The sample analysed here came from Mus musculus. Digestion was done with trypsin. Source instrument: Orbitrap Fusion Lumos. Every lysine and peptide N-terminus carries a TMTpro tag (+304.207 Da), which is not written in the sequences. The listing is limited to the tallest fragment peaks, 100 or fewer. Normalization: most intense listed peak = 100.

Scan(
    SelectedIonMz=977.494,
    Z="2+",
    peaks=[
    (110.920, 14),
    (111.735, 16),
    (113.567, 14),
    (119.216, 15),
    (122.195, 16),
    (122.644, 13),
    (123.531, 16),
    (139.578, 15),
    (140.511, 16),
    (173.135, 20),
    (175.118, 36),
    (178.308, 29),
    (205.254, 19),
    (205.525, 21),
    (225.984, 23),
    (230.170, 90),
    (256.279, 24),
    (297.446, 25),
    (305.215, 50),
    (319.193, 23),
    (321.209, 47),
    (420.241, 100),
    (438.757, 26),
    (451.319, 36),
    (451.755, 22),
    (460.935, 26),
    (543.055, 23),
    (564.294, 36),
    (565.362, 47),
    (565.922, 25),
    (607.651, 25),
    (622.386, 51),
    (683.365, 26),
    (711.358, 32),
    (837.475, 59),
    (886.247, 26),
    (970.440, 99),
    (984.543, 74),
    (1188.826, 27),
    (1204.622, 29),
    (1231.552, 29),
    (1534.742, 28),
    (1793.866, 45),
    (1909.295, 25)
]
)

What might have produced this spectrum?
DSGFGSDFGGTGGGK 0.99

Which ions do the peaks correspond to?
y1 at 451.319, y3 at 565.362, y4 at 622.386, y7 at 837.475, y8 at 984.543, y14 at 1534.742, b1 at 420.241, b3 at 564.294, b4 at 711.358, b7 at 970.440, b10 at 1231.552, a4 at 683.365, whole tag at 305.215

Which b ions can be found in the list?
b1, b3, b4, b7 and b10.

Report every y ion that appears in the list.
y1, y3, y4, y7, y8 and y14.

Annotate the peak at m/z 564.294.
m/z 564.294 represents b3, namely the first 3 residues (DSG), charge 1+.

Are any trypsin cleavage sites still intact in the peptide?
None.